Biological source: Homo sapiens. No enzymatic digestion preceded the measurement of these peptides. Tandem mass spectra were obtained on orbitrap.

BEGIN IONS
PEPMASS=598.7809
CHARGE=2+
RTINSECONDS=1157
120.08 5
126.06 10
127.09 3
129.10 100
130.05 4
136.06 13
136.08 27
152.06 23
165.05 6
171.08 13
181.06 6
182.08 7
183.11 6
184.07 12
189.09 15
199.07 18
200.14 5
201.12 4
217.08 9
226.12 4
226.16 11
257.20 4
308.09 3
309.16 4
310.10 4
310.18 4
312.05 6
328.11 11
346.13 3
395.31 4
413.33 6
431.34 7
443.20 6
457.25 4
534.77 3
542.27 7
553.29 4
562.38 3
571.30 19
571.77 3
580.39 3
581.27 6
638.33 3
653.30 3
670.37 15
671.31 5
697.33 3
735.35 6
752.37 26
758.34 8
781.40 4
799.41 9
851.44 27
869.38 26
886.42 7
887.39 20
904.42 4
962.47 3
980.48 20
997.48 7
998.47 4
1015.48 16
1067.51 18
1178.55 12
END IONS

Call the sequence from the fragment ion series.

From precursor m/z 598.7809 and charge 2+, the neutral mass comes to 1195.547 Da.

y series (read from the C-terminus; start 19.018, water plus a proton):
y1 182.08: +163.06 = Y
y2 310.18: +128.10 = K
y ion 638.33: +328.15 = a gap (residues unknown)
y ion 752.37: +114.04 = N
y ion 851.44: +99.07 = V
y ion 980.48: +129.04 = E
y ion 1067.51: +87.03 = S
Gap between the last y ion and the whole peptide (MH+): 129.04 = E

b series | from N-terminus | start H+ (1.007):
b2 217.08: +216.07 = a gap consistent with D + T, or E + S
b3 346.13: +129.05 = E
b ion 887.39: +541.26 = a gap (residues unknown)
b ion 1015.48: +128.09 = K
(MH+ - H2O) less the final b ion: 163.06 = Y

Result: ESEVN[328.15 Da]KY, incomplete where a mass is shown.

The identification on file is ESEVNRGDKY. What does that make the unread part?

The gap of 328.15 is RGD, calculated 328.150.
Calculated mass 1195.547 Da; observed 1195.547 Da.

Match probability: 99%
Matched peaks:
136.08: imm(Y)
182.08: y1
189.09: a2
199.07: b2-H2O
217.08: b2
310.18: y2
328.11: b3-H2O
346.13: b3
443.20: internal-NRGD
457.25: internal-RGDK
638.33: y5
697.33: b6-H2O
735.35: y6-NH3
752.37: y6
851.44: y7
869.38: b8-H2O
887.39: b8
962.47: y8-H2O
980.48: y8
997.48: b9-H2O
998.47: b9-NH3
1015.48: b9
1067.51: y9